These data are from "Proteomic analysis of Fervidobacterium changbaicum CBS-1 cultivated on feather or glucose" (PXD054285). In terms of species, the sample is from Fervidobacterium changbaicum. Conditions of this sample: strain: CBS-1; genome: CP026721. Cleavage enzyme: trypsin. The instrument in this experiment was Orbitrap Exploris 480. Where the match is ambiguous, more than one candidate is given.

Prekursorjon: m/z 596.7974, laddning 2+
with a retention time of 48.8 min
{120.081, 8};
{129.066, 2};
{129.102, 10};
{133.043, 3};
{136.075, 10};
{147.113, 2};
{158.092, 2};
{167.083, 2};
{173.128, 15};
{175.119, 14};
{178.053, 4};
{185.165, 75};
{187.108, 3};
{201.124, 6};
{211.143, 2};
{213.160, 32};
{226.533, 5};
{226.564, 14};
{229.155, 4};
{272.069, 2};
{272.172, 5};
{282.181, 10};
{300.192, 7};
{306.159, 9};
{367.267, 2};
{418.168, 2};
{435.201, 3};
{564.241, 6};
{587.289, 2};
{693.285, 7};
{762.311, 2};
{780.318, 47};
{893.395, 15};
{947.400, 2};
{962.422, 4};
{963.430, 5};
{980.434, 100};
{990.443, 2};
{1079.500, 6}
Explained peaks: 158.092 (y1-NH3), 173.128 (int. SL-CO), 175.119 (y1), 185.165 (a2), 187.108 (int. VS), 201.124 (int. SL), 213.160 (b2), 282.181 (b3-H2O), 300.192 (b3), 306.159 (y2), 435.201 (y3), 564.241 (y4), 693.285 (y5), 762.311 (y6-H2O), 780.318 (y6), 893.395 (y7), 962.422 (y8-H2O), 980.434 (y8), 1079.500 (y9)
First choice: LVSLSEEEMR (0.99)
Modifications: none; Formula: C49H85N13O19S; Theoretical neutral mass: 1191.5805 Da; Explained intensity: 81%; Backbone bonds with an ion: 9 of 9; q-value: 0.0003; Neutral mass: 1191.580 Da; Residues whose order the peaks leave open: none